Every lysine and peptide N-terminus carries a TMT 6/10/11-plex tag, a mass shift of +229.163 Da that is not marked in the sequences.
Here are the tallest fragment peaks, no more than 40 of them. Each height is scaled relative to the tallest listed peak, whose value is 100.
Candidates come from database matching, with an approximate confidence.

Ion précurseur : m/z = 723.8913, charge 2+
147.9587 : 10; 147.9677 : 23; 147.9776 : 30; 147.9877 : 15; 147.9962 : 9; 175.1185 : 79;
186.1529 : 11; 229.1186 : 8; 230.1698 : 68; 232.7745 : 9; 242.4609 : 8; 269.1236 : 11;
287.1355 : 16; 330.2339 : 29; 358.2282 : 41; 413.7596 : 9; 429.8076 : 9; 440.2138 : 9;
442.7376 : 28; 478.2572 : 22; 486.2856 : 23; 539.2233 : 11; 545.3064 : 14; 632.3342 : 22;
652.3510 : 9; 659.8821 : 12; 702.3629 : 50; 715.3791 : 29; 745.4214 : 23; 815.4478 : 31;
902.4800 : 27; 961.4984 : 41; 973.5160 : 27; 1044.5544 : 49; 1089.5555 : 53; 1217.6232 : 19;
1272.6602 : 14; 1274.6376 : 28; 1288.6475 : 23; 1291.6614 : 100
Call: QQSELSAAVER
Assignment confidence: 99%
Elemental formula: C57[13C]4H104N17[15N]O22 | Calculated monoisotopic mass: 1445.7677 Da | Precursor mass error: +0.2 ppm | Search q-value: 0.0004 | From protein: Proline rich coiled-coil 2C (PRRC2C, A0A8C0SKS8) | Protein positions: 453-463 | Protein's organism: Canis lupus
Explained peaks: 175.1185 = y1, 229.1186 = internal VE, 230.1698 = whole tag, 287.1355 = y2-NH3, 330.2339 = a1, 358.2282 = b1, 486.2856 = b2, 545.3064 = y5, 632.3342 = y6, 702.3629 = b4, 715.3791 = precursor-NH3^2+, 745.4214 = y7, 815.4478 = b5, 902.4800 = b6, 961.4984 = y9, 973.5160 = b7, 1044.5544 = b8, 1089.5555 = y10, 1272.6602 = b10

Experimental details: The analysed material came from Canis lupus familiaris. Sample conditions: strain: MDCK-II. The sample was digested using trypsin. MS used: Orbitrap Fusion Lumos.